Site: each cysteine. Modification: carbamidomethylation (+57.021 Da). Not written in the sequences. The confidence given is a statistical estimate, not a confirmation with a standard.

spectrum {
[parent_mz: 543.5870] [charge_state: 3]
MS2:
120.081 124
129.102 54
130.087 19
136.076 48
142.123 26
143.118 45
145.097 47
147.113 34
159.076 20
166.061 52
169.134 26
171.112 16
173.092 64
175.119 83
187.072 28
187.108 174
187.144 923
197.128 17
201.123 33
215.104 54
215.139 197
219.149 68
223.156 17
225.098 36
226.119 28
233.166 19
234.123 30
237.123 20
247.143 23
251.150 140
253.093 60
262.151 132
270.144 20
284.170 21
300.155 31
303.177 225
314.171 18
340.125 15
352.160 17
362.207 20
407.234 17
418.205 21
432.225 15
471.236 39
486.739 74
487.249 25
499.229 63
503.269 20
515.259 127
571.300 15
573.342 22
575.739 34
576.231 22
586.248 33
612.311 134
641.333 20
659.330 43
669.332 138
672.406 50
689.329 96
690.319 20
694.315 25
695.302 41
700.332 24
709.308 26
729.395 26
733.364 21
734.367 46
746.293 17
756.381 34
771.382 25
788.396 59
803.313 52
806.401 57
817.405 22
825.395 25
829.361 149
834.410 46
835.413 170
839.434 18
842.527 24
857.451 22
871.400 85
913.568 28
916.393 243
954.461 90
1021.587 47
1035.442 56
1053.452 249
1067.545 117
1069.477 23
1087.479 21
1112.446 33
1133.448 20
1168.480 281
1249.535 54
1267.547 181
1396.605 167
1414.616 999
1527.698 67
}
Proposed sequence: TLFVDHSCGPPN[+0.9840]GAR, 0.99
Elemental formula: C69H105N21O23S | Calculated monoisotopic mass: 1627.7413 Da | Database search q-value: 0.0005 | Observed mass: 1627.739 Da | Residues the ladder does not order: G13-A14
Interpreted peaks: y1 (175.119), y3 (303.177), y4 (418.205), y5 (515.259), y6 (612.311), y7 (669.332), y8 (829.361), y9 (916.393), y10 (1053.452), y11 (1168.480), y12 (1267.547), y13 (1414.616), y14 (1527.698), b2 (215.139), b3 (362.207), y10-H2O (1035.442), y11-H2O²⁺ (575.739), y11-NH3²⁺ (576.231), y12-H2O (1249.535), y13-H2O (1396.605), b2-H2O (197.128), a2 (187.144), int VD-CO (187.108), int VD (215.104), int FV-CO (219.149), int HS (225.098), int FV (247.143), int DH (253.093), int DHS (340.125), int VDH (352.160), int FVDH (499.229), imm F (120.081)

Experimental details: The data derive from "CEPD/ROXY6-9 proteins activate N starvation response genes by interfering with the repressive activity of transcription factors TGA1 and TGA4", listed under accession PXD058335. The sample is from Arabidopsis thaliana. Recorded for this sample: strain: Col-0; material: root; treatment: biotin 150 µM, 1 h; extract: streptavidin pull-down of biotinylated proteins. Proteins were digested with trypsin. Analysis was carried out on Q Exactive HF. Fragments with a clear isotope pattern were recalculated as singly charged ions.